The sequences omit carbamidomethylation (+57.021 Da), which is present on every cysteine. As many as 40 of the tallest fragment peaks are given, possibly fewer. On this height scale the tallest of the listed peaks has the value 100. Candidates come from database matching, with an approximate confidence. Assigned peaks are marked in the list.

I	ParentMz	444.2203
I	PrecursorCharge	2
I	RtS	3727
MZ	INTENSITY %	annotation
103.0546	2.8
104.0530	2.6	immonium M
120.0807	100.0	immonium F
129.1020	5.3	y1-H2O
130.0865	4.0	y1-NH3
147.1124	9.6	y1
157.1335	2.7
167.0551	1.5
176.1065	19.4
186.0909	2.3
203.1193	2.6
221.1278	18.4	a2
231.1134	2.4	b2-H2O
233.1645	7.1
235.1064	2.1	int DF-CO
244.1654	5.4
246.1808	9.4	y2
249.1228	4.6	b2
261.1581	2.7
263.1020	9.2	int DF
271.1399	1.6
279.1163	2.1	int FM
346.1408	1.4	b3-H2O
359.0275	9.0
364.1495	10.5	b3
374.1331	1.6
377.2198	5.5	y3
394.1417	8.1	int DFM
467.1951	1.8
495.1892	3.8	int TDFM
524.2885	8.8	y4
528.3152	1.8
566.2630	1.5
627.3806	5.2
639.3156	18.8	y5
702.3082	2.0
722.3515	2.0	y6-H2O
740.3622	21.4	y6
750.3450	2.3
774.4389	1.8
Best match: FTDFMVK
Match probability: 99%
Competing matches: nothing close
Modified residues: none
Elemental formula: C42H62N8O11S
Monoisotopic mass: 886.4259 Da
Precursor mass error: +0.2 ppm
Bonds covered: 6 of 6
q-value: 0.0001
Protein match: glycine--tRNA ligase (AXG93_2852s1130, A0A176WKK4)
Organism: Marchantia polymorpha
Stretches of unproven order: none

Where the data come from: Biological source: Marchantia polymorpha. Enzyme used for proteolysis: trypsin. Note that the data were acquired on Q Exactive Plus with HCD fragmentation.